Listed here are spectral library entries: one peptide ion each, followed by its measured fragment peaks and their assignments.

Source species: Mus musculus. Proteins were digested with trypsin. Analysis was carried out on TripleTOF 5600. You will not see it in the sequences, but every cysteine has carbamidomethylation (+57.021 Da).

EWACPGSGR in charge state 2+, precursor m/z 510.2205
110.070|47
129.102|23
130.065|28
133.041|56
157.062|47
187.092|28
215.070|29
218.148|60
223.155|98
232.104|79
237.130|23 = y5^2
243.111|28
251.151|102
252.094|14
270.128|51
280.098|23
288.132|112 = a2
298.115|159 = b2-H2O
316.135|94 = b2
319.162|28
324.131|19
341.158|45
352.665|28 = y7^2
369.150|102 = b3-H2O
376.194|79 = y4
386.183|174
396.201|43
413.216|51
420.208|33
438.171|79
455.232|19 = y5-H2O
456.208|42
473.245|999 = y5
474.241|86
501.199|88
512.166|15
529.190|102 = b4-H2O
547.198|42 = b4
572.303|14
606.296|23
615.276|16 = y6-H2O
616.265|14
633.278|256 = y6
633.288|42
674.341|19
704.312|499 = y7
768.448|14
769.347|133
784.331|19
793.392|14
802.336|75
873.403|20
882.390|14
Confidence: 99%

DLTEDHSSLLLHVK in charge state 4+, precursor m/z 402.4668
110.071|289 = Imm-H
147.107|103
168.069|77
183.111|135
201.123|946 = a2
209.141|112
229.119|135 = b2
237.146|97
246.178|97 = y2
251.148|327
305.230|79
322.124|102
340.135|84
350.222|155 = LHV internal
364.241|213
383.245|386 = y3
393.715|97
454.247|122
456.223|78
483.188|117 = TEDH internal
496.317|405 = y4
505.177|155
528.305|78
538.199|165
574.827|278 = y10^2
603.289|98
609.412|309 = y5
621.232|105
630.343|175 = y11-H2O^2
633.305|112
639.282|202
651.310|118
657.264|136
689.883|77 = y12^2
752.332|98
764.352|77
770.315|233
782.390|58
809.541|103
883.397|98
896.513|182
896.545|78 = y8
897.536|68
903.467|39
996.447|78
997.521|20
1033.620|105 = y9
1378.740|999 = y12
1388.763|85
1588.835|212
Confidence: 99%

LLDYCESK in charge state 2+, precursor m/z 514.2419
129.098|157
199.176|540
234.131|157
240.122|178
290.077|235
363.183|157 = y3
496.126|178
523.216|157 = y4
627.216|178
686.266|429
757.360|157
801.305|999 = y6
914.404|470 = y7
963.517|157
1009.529|157
1027.529|779
Confidence: 99%